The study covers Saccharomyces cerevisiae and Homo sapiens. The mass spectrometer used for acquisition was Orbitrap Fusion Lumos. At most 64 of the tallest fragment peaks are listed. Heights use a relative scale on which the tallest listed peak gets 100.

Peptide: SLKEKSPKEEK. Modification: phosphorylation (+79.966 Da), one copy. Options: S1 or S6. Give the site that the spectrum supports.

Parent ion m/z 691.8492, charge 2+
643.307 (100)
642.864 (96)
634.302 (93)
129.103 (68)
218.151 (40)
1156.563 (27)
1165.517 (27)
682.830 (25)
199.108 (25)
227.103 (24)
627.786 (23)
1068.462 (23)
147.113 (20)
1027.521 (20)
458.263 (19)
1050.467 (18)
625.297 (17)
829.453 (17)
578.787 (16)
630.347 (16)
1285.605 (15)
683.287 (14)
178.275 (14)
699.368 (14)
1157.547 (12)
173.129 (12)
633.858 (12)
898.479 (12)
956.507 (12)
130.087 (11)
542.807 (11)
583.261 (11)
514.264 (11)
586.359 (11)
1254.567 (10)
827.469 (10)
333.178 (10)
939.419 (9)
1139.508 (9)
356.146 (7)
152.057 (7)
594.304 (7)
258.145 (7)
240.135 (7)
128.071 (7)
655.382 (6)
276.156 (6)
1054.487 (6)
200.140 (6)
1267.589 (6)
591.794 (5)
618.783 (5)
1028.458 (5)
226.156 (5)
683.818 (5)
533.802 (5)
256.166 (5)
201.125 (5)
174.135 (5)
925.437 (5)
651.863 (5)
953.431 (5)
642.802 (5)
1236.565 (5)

S6 carries the modification: SLKEKS[Phospho]PKEEK. Compatible with b4+ at 458.263, b5+ at 586.359 and y8+ at 1054.487: S6. Not compatible: S1.

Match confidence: confident, 99%
Ion assignments:
m/z 129.103: y1-H2O+
m/z 130.087: y1-NH3+
m/z 147.113: y1+
m/z 173.129: a2+
m/z 201.125: b2+
m/z 258.145: y2-H2O+
m/z 276.156: y2+
m/z 458.263: b4+
m/z 542.807: y9-H3PO4++
m/z 586.359: b5+
m/z 591.794: y9++
m/z 630.347: y5+
m/z 642.864: p-H3PO4++
m/z 655.382: b6-H3PO4+
m/z 699.368: y6-H3PO4+
m/z 827.469: y7-H3PO4+
m/z 925.437: y7+
m/z 956.507: y8-H3PO4+
m/z 1054.487: y8+